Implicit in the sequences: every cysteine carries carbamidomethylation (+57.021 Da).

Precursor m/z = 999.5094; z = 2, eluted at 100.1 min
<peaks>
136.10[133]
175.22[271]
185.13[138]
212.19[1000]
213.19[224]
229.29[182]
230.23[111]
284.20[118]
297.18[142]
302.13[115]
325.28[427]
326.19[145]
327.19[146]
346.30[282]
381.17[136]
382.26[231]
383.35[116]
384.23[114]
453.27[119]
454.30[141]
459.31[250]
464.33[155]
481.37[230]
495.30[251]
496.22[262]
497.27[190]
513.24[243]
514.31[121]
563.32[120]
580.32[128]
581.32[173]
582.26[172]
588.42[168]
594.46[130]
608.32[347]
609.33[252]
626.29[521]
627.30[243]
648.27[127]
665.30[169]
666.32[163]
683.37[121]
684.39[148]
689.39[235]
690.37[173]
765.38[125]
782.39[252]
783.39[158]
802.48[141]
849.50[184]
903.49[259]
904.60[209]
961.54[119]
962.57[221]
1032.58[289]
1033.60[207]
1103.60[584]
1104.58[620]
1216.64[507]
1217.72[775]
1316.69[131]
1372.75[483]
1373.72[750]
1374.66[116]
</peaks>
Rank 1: EGDPNIGVIAETLTELGNR
Match confidence: low
Competing matches: EGDPNLGVIAETLTELGNR [low]
The I/L forms fit the peaks equally well.
Precursor neutral mass: 1997.004 Da
Explained peaks (top candidate): 175.22 = y1, 346.30 = y3, 459.31 = y4, 588.42 = y5, 689.39 = y6, 802.48 = y7, 903.49 = y8, 1032.58 = y9, 1103.60 = y10, 1216.64 = y11, 1372.75 = y13, 302.13 = b3, 513.24 = b5, 626.29 = b6, 683.37 = b7, 782.39 = b8, 284.20 = b3-H2O, 381.17 = b4-H2O, 495.30 = b5-H2O, 496.22 = b5-NH3, 608.32 = b6-H2O, 665.30 = b7-H2O, 765.38 = b8-NH3, 627.30 = b6+i, 783.39 = b8+i, 1033.60 = y9+i

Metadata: Experimental condition: organism: Salmonella enterica serovar Typhimurium; material: cells; medium: M9CA medium with glucose. Protein cleavage by trypsin. Which instrument? Orbitrap Fusion Lumos. Fragments were measured at unit resolution, so match them within 0.5 m/z.